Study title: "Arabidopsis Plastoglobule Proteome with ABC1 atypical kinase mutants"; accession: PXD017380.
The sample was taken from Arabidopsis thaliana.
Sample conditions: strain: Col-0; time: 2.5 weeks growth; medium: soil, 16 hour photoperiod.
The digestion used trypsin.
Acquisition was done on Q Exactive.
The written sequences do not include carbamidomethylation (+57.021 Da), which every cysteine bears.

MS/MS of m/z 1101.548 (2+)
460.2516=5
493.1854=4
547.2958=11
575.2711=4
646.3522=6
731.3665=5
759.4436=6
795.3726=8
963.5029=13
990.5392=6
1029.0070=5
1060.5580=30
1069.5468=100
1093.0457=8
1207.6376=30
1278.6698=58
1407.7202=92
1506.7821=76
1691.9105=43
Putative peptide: M[+15.9949]ESFGKVEAFAETLVSGLDR - confident
Modified residues: oxidation on M1
Formula: C96H152N24O33S
Theoretical neutral mass: 2201.0674 Da
Share of listed intensity explained: 92%
From protein: PsbP domain-containing protein 3, chloroplastic (PPD3, Q9S720)
Species: Arabidopsis thaliana
Precursor neutral mass: 2201.081 Da
Assignments: 460.25 -> y4 | 646.35 -> y6 | 759.44 -> y7 | 795.37 -> b7 | 963.50 -> y18^2+ | 1060.56 -> y10 | 1069.55 -> prec-CH4SO^2+ | 1207.64 -> y11 | 1278.67 -> y12 | 1407.72 -> y13 | 1506.78 -> y14 | 1691.91 -> y16